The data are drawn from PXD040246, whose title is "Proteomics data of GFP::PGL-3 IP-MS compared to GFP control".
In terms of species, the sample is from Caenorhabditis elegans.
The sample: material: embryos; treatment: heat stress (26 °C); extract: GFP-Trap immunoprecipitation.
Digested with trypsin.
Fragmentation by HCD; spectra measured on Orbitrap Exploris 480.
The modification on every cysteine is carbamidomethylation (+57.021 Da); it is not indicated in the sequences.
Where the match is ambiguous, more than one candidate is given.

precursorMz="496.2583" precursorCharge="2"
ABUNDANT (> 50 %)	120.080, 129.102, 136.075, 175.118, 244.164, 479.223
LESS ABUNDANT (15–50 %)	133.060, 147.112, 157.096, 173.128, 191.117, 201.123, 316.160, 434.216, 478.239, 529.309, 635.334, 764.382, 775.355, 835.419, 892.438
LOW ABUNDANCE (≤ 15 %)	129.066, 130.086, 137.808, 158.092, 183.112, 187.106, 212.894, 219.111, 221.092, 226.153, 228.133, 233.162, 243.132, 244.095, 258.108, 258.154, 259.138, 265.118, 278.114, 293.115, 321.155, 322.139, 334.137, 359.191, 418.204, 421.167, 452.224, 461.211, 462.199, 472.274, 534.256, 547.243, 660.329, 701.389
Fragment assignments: 244.164 is y(2), 136.075 is imm(Y), 129.102 is a(2), 892.438 is y(8), 157.096 is b(2), 147.112 is y(1), 835.419 is y(7), 635.334 is y(5), 764.382 is y(6), 130.086 is y(1)-NH3, 228.133 is b(3), 226.153 is y(2)-H2O, 258.108 is GAE internal, 472.274 is y(4), 421.167 is GAEY internal, 359.191 is y(3)
Top hit: VGAEYLDPK, 99%
Calculated mass: 990.5022 Da; Mass error: -0.2 ppm; Bond coverage: 8 of 8; Protein match: Putative rRNA methyltransferase (CELE_H06I04.3, Q9N5N9); Location: 206-214; Species: Caenorhabditis elegans; Stretches of unproven order: none